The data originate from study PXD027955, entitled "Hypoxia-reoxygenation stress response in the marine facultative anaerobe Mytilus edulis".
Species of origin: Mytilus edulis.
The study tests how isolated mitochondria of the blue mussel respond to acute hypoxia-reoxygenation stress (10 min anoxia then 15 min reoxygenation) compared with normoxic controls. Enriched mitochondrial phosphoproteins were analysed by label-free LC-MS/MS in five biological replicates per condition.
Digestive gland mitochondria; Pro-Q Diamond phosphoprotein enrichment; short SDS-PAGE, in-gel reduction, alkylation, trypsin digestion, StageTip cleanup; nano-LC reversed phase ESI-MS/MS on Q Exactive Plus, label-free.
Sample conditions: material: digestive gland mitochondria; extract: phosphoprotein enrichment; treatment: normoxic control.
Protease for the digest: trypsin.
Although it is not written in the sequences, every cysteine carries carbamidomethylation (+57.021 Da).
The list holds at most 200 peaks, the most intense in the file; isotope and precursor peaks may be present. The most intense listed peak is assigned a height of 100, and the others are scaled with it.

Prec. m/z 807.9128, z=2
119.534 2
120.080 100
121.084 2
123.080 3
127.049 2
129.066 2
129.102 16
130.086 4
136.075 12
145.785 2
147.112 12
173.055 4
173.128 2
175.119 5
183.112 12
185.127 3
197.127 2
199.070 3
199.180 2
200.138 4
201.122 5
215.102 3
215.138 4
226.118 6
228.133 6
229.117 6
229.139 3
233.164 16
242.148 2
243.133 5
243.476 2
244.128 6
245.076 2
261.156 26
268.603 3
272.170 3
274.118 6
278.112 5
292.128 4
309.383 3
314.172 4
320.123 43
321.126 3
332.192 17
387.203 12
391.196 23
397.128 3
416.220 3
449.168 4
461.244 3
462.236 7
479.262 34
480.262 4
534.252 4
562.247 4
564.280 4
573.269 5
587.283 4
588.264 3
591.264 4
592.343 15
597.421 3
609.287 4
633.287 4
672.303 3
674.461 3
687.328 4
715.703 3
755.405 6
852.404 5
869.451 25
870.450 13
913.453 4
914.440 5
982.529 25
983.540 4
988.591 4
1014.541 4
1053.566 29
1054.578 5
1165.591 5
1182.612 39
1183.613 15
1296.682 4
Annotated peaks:
- 147.112: y1 +K
- 261.156: y2 +N
- 332.192: y3 +A
- 479.262: y4 +F
- 592.343: y5 +L
- 755.405: y6 +Y
- 869.451: y7 +N
- 982.529: y8 +I
- 1053.566: y9 +A
- 1182.612: y10 +E
- 173.055: b2 +GD
- 320.123: b3 +F
- 562.247: b5 +LE
- 633.287: b6 +A
- 129.102: y1-H2O
- 130.086: y1-NH3
- 244.128: y2-NH3
- 462.236: y4-NH3
- 1165.591: y10-NH3
- 292.128: a3
- 534.252: a5
- 185.127: internal AI
- 200.138: internal IN-CO
- 215.138: internal LE-CO
- 228.133: internal IN
- 243.133: internal LE
- 278.112: internal NY
- 314.172: internal LEA
- 391.196: internal INY
- 120.080: immonium F
- 136.075: immonium Y
- 121.084: immonium F isotope
- 229.139: internal IN isotope
- 321.126: b3 isotope
- 480.262: y4 isotope
- 870.450: y7 isotope
- 983.540: y8 isotope
- 1054.578: y9 isotope
- 1183.613: y10 isotope
Call: GDFLEAINYLFANK [high, 99%]
Precursor error: +1.3 ppm
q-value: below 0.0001
Residues the ladder does not order: G1-D2